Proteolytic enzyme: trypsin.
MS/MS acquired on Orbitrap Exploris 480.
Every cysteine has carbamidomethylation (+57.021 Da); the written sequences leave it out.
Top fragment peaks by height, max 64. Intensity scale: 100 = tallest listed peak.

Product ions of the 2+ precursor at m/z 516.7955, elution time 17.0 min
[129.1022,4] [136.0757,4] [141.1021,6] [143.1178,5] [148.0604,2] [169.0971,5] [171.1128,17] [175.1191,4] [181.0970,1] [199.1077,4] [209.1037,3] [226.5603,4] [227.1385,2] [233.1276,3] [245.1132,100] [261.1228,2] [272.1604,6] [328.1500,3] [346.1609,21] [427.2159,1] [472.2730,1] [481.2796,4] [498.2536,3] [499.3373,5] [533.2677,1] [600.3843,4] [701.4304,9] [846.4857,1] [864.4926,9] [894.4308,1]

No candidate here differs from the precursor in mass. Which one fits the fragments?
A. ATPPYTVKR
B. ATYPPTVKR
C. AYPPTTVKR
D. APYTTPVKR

Candidate D.

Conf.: confident, 99%
Identified fragments:
864.4926,y_7
701.4304,y_6
141.1021,a_2
499.3373,y_4
169.0971,b_2
481.2796,y_8²⁺
136.0757,imm(Y)
600.3843,y_5
175.1191,y_1
846.4857,y_7-H2O
472.2730,y_8-H2O²⁺